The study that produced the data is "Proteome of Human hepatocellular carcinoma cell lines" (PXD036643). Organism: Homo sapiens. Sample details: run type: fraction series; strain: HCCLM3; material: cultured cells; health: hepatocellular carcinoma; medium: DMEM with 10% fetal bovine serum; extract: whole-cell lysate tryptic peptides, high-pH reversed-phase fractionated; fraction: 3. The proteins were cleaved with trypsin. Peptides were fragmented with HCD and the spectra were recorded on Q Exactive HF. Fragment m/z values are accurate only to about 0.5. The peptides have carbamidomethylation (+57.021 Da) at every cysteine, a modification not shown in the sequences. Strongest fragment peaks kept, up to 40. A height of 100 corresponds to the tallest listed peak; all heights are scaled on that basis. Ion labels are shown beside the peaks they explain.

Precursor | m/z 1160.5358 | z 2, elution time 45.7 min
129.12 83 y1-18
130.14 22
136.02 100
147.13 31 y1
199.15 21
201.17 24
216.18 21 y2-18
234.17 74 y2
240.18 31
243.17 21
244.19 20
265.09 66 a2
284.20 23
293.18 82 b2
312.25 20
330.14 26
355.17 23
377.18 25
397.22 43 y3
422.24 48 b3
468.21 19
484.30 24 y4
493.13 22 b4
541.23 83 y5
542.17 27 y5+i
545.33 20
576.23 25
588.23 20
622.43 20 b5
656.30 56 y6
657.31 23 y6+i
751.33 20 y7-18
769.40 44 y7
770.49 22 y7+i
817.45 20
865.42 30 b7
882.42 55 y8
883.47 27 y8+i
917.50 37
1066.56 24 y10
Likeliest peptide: YEEAEKDCTQAILLDGSYSK
Est. probability: 0.99
Mods: only the fixed ones; Calculated monoisotopic mass: 2319.0577 Da; Intensity explained: 65%; Cleavages seen: 14 of 19; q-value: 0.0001; Source protein: RNA polymerase II-associated protein 3 (RPAP3, Q9H6T3); Protein's organism: Homo sapiens; Precursor neutral mass: 2319.057 Da